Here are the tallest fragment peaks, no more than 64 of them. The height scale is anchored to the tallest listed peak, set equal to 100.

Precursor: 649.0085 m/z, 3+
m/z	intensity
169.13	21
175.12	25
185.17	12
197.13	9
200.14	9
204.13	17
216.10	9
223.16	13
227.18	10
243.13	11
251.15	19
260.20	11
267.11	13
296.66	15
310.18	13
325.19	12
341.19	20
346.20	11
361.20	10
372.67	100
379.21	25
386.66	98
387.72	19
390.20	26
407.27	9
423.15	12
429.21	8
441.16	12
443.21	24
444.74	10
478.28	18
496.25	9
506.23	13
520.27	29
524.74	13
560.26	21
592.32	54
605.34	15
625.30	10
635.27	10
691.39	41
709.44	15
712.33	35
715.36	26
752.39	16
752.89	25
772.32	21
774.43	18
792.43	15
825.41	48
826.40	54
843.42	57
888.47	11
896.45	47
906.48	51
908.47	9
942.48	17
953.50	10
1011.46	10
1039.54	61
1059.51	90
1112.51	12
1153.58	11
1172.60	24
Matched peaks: 204.13 y2 +GK, 341.19 y3 +H, 715.36 y6 +C[Propionamide]SL, 843.42 y7 +Q, 942.48 y8 +V, 1039.54 y9 +P, 520.27 y9^2+, 1153.58 y10 +N, 251.15 b2 +HL, 379.21 b3 +Q, 478.28 b4 +V, 592.32 b5 +N, 296.66 b5^2+, 691.39 b6 +V, 346.20 b6^2+, 792.43 b7 +T, 906.48 b8 +N, 825.41 y7-H2O, 361.20 b3-H2O, 774.43 b7-H2O, 387.72 b7-H2O^2+, 888.47 b8-H2O, 444.74 b8-H2O^2+, 223.16 a2, 169.13 internal PV-CO, 197.13 internal PV, 216.10 internal TN, 325.19 internal PVQ, 429.21 internal NVTN
Best hit: HLQVNVTNPVQC[Propionamide]SLHGK
Confidence: 70%
Precursor neutral mass: 1944.004 Da

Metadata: Organism of origin: Homo sapiens. Flag immunoprecipitation-mass spectrometry was used to find proteins that interact with CDK4, seeking deubiquitinases that control CDK4 stability. HEK-293T cells were transfected with Flag-tagged CDK4 or an empty Flag vector and the anti-Flag pull-downs were compared. Sample details: strain: HEK-293T; material: cells; genotype: Flag empty vector; treatment: anti-Flag immunoprecipitation; time: 48 h after transfection; extract: Flag M2-agarose pull-down, SDS-PAGE. The protease used was trypsin. Setup: Orbitrap Fusion Lumos, HCD.